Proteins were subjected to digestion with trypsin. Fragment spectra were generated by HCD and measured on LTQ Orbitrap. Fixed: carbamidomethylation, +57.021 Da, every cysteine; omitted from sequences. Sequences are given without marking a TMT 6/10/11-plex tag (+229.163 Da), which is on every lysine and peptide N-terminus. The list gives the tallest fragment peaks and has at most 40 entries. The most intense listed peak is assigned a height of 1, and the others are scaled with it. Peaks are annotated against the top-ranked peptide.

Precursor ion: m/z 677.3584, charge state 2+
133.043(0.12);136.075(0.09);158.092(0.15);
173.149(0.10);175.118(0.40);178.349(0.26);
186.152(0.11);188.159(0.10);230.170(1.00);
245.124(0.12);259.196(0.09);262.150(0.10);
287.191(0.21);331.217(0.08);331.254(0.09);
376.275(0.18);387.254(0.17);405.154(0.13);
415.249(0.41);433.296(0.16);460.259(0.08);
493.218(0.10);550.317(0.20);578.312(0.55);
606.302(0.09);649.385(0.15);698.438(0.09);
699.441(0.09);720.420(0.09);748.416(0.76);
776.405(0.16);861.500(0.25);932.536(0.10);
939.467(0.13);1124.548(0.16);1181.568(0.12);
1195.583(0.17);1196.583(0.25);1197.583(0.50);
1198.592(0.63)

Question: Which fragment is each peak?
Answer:
y1 +R	175.118
y2 +S	262.150
y4 +AC	493.218
y5 +L	606.302
y7 +VA	776.405
y8 +Y	939.467
b1 +G	287.191
b2 +Q	415.249
b3 +Y	578.312
b5 +VA	748.416
b6 +L	861.500
b7 +A	932.536
y1-NH3	158.092
y2-NH3	245.124
y3-NH3	405.154
a1	259.196
a2	387.254
a3	550.317
a5	720.420
C(cam) immonium	133.043
Y immonium	136.075
cleaved tag	230.170

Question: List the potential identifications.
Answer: GQYVALACSR
Confidence in the match: 99%